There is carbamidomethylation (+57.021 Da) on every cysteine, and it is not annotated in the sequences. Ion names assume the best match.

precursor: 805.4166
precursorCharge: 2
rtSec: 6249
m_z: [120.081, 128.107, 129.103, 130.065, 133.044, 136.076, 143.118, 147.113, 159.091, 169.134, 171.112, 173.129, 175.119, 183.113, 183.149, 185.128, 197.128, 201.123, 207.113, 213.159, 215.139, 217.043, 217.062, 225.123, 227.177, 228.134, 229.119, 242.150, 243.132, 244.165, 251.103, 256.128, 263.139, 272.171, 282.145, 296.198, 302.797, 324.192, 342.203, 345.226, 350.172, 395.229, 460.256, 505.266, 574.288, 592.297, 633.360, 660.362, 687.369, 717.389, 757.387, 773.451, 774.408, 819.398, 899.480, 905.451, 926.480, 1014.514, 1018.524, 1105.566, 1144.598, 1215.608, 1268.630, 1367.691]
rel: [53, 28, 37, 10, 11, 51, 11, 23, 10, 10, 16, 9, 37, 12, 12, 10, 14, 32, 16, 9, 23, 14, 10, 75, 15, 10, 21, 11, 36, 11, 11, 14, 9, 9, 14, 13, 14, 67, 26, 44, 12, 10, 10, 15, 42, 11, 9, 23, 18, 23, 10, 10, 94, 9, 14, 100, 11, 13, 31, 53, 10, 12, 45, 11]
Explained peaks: 128.107 [a1] | 136.076 [immonium Y] | 143.118 [int(GL-CO)] | 171.112 [int(GL)] | 173.129 [int(SI-CO)] | 175.119 [y1] | 183.113 [int(SI-H2O)] | 201.123 [int(SI)] | 215.139 [a2] | 225.123 [b2-H2O] | 229.119 [int(ID)] | 243.132 [b2] | 251.103 [int(YS)] | 263.139 [int(VY)] | 324.192 [b3-H2O] | 342.203 [b3] | 345.226 [y3] | 350.172 [int(SVY)] | 460.256 [y4] | 505.266 [b4] | 574.288 [b5-H2O] | 592.297 [b5] | 660.362 [y6] | 687.369 [b6-H2O] | 717.389 [y7] | 757.387 [y8-NH3] | 774.408 [y8] | 905.451 [y9] | 1018.524 [y10] | 1105.566 [y11] | 1268.630 [y12] | 1367.691 [y13]
Matches:
1. (ac)-ISVYSIMGGSIDGLR (0.85)
Monoisotopic mass: 1608.8181 Da
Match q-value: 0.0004
Source protein: Protein transport protein Sec31A (Sec31a, Q3UPL0)
Protein positions: 328-342
Measured neutral mass: 1608.819 Da
Order not shown by the fragments: I1-S2, S10-I11, G13-L14

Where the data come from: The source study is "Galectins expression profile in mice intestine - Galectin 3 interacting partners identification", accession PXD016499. The sample material stems from Mus musculus. Recorded for this sample: strain: C57BL/6; material: jejunum enterocytes. The enzyme used for digestion was trypsin. The spectra were recorded with HCD fragmentation.